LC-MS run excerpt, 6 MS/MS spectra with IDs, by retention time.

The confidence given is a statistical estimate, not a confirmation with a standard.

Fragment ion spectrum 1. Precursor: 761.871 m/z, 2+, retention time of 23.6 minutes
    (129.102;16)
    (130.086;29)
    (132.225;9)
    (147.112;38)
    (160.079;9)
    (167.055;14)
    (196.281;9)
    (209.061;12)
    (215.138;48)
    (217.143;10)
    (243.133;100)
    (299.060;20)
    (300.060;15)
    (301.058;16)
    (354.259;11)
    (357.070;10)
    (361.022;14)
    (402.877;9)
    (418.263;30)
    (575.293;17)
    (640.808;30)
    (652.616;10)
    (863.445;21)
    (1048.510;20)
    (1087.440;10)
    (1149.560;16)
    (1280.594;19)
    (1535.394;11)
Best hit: LEMTGQSDKDSAIK - 0.90
Source protein: Lipoprotein (NITMOv2_2289, A0A0K2GCM1); Position in protein: 104-117; Order taken from the database: L1-E2, G5-Q6, S7-D10, S11-I13
Fragment annotation: y1 = 147.112, y4 = 418.263, y8 = 863.445, y10 = 1048.510, y11 = 1149.560, y11^2 = 575.293, y12 = 1280.594, y12^2 = 640.808, b2 = 243.133, y1-H2O = 129.102, y1-NH3 = 130.086, a2 = 215.138

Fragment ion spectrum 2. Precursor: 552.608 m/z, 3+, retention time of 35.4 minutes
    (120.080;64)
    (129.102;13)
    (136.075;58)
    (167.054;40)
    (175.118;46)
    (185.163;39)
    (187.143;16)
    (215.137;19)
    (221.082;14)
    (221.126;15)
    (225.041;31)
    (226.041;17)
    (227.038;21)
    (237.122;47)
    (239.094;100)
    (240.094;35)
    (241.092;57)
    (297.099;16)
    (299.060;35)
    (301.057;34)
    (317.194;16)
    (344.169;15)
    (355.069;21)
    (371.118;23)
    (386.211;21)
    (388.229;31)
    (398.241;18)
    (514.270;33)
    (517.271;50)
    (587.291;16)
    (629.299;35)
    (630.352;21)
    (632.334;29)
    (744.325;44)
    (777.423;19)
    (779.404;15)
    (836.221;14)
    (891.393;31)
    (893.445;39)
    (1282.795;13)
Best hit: TYKGHEYFIEAAAR - 0.99
Source protein: Putative Phosphatidylinositol alpha-mannosyltransferase (NITMOv2_3525, A0A0K2GH39); Position in protein: 199-212; Order taken from the database: T1-H5, E6-Y7
Fragment annotation: y1 = 175.118, y3 = 317.194, y4 = 388.229, y5 = 517.271, y6 = 630.352, y7 = 777.423, b5 = 587.291, a2 = 237.122, F immonium = 120.080, Y immonium = 136.075
Likely also present: LTFDDGAPNR, charge 2, m/z 553.26; its peaks: b2 = 215.137, y3 = 386.211, y5 = 514.270, y6 = 629.299, y7 = 744.325, y8 = 891.393

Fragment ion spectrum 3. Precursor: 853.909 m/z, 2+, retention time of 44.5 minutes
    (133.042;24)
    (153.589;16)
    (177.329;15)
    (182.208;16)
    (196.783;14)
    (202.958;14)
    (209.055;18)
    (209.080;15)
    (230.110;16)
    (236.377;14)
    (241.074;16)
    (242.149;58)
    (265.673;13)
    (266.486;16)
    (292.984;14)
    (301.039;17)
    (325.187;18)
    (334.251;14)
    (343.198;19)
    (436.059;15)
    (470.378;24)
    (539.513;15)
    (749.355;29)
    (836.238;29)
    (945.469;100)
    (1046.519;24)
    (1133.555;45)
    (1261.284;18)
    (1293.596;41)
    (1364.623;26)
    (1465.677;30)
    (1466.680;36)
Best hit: LQTAC[Carbamidomethyl]STPVAEGMSVR - 0.90
Source protein: NADH-quinone oxidoreductase (nuoG, A0A0K2G7Z6); Position in protein: 63-78; Order taken from the database: L1-Q2, P8-V9, A10-R16
Fragment annotation: y7 = 749.355, y9 = 945.469, y10 = 1046.519, y11 = 1133.555, y12 = 1293.596, y13 = 1364.623, y14 = 1465.677, b2 = 242.149, b3 = 343.198, b3-H2O = 325.187, internal-QT = 230.110, C(cam) immonium = 133.042, y14 13C = 1466.680

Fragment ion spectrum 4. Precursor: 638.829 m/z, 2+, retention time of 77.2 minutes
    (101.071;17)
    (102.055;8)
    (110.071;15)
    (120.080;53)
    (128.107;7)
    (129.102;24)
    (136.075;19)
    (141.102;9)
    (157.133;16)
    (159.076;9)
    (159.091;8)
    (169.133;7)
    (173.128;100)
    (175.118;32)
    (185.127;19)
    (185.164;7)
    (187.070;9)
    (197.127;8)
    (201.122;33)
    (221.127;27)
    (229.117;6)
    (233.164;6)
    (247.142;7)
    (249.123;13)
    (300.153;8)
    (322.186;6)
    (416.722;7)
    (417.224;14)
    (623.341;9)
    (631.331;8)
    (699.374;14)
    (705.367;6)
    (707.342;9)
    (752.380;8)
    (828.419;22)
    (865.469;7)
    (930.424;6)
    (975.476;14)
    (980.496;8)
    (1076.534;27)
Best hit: TVTFETYIFR - 0.99
Source protein: Phospholipase D Active site motif family protein (cls, A0A0K2GBV4); Position in protein: 93-102; Order taken from the database: T1-V2, T6-I8
Fragment annotation: y1 = 175.118, y2 = 322.186, y5 = 699.374, y6 = 828.419, y7 = 975.476, y8 = 1076.534, b2 = 201.122, a2 = 173.128, internal-TF-CO = 221.127, internal-TF = 249.123, E immonium = 102.055, F immonium = 120.080, Y immonium = 136.075

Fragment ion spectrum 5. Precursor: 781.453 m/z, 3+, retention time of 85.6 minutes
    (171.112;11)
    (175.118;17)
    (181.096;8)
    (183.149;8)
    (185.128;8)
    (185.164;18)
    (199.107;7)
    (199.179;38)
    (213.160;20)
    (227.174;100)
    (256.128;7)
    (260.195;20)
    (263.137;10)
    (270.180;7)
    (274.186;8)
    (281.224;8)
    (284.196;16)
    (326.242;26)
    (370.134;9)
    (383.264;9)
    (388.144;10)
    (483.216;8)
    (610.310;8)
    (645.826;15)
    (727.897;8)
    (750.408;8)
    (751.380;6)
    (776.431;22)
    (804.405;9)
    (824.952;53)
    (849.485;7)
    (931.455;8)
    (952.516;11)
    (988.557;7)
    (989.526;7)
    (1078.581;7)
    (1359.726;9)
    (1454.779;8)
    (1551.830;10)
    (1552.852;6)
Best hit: ILVIGPTPPPFHGVSVATEAVLK - 0.90
Source protein: Putative Phosphatidylinositol alpha-mannosyltransferase (NITMOv2_4776, A0A0K2GJW3); Position in protein: 10-32; Order taken from the database: G5-T7, P10-V21, L22-K23
Fragment annotation: y2 = 260.195, y14 = 1454.779, y14^2 = 727.897, y15 = 1551.830, y15^2 = 776.431, y16^2 = 824.952, y19^2 = 952.516, b2 = 227.174, b3 = 326.242, a2 = 199.179, internal-IG = 171.112, internal-PT-H2O = 181.096, internal-LV-CO = 185.164, internal-PT = 199.107, internal-LV = 213.160, internal-GPT = 256.128, internal-VIG = 270.180, internal-AVL = 284.196, internal-LVIG = 383.264

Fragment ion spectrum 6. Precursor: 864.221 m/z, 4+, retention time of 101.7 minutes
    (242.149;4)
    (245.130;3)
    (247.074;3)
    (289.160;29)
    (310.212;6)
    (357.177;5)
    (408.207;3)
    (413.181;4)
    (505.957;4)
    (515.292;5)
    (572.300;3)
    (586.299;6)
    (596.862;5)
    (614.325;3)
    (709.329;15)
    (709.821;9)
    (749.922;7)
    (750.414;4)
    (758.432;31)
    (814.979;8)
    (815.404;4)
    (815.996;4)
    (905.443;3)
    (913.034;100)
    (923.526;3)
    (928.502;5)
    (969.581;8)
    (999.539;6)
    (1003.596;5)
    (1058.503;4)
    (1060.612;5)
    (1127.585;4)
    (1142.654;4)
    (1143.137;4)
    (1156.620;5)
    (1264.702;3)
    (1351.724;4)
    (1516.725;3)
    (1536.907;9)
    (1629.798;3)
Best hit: KSGNKPEWMIMDVIPVLPPELRPLVPLDGGR - 0.90
Source protein: DNA-directed RNA polymerase subunit beta' (rpoC, A0A0K2G9J9); Position in protein: 230-260; Order taken from the database: K1-K5, P6-M9, M11-D12, P15-V16, P18-E20, L21-R22, P23-V25, P26-D28, G29-R31
Fragment annotation: y3 = 289.160, y6 = 614.325, y9 = 923.526, y11^2 = 596.862, y14^2 = 758.432, y14^3 = 505.957, y15^2 = 814.979, y17^2 = 913.034, y18^2 = 969.581, b5 = 515.292, b9 = 1058.503, b10^2 = 586.299, b12^2 = 709.329, b13 = 1516.725, b14 = 1629.798, b14^2 = 815.404, y14-NH3^2 = 749.922, internal-MI = 245.130, internal-MD = 247.074, internal-VIP = 310.212, internal-PEW = 413.181
Likely also present: HSYISGVALAQISGFGPTGYLLALR, charge 3, m/z 864.47; its peaks: y10 = 1060.612, b11 = 1127.585, y12 = 1264.702, y13 = 1351.724

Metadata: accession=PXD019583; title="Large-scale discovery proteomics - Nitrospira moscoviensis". The sample under study is from Nitrospira moscoviensis. Experimental condition: run type: fraction series; strain: M-1; genome: NZ_CP011801.1; material: cells; medium: NOB mineral salts medium with nitrite; setting: membrane bioreactor, steady state; extract: soluble protein fraction, high pH reversed-phase fractionated; fraction: high pH fraction 8. Enzyme: trypsin. MS used: Q Exactive.